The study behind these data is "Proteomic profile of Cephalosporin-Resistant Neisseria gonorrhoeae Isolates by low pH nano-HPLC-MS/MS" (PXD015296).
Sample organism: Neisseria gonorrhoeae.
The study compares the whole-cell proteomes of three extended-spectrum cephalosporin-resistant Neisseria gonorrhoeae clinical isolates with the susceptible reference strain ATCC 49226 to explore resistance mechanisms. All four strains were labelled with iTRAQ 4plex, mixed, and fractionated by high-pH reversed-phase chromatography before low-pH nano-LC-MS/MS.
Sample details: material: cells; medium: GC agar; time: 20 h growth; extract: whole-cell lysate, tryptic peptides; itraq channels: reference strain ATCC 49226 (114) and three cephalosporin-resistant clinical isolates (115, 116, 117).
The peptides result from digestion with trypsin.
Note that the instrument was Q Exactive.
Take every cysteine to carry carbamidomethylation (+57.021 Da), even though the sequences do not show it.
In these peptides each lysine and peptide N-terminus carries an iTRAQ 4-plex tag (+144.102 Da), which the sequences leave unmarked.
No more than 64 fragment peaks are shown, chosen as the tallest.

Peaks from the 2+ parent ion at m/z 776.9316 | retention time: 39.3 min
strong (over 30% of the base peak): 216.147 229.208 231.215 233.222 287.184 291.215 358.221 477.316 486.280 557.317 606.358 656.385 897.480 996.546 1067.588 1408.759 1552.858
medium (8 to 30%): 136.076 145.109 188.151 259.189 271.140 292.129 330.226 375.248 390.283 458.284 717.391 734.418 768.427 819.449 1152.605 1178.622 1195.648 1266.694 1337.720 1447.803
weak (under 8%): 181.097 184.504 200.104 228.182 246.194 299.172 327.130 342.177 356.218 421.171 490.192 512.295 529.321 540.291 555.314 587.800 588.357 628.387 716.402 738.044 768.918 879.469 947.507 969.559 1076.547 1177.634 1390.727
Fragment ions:
291.22,y1 +K
390.28,y2 +V
477.32,y3 +S
606.36,y4 +E
734.42,y5 +Q
897.48,y6 +Y
996.55,y7 +V
1067.59,y8 +A
1195.65,y9 +Q
1337.72,y11 +AA
216.15,b1 +A
287.18,b2 +A
358.22,b3 +A
486.28,b4 +Q
557.32,b5 +A
656.39,b6 +V
819.45,b7 +Y
947.51,b8 +Q
1076.55,b9 +E
716.40,y5-H2O
717.39,y5-NH3
879.47,y6-H2O
1177.63,y9-H2O
1178.62,y9-NH3
540.29,b5-NH3
188.15,a1
259.19,a2
330.23,a3
458.28,a4
529.32,a5
628.39,a6
768.43,p-NH3++
1552.86,p
200.10,internal AQ
271.14,internal AAQ
292.13,internal YQ
299.17,internal QAV
342.18,internal AAQA
421.17,internal YQE
136.08,immonium Y
145.11,cleaved tag
Possible peptides:
1) AAAQAVYQESVK - confident
Modifications: only the fixed ones; Formula: C63[13C]6H113N17[15N]2O21; Bonds covered: 11 of 11; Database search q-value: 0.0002; Organism: Neisseria gonorrhoeae; Order not fixed by the main ion series: none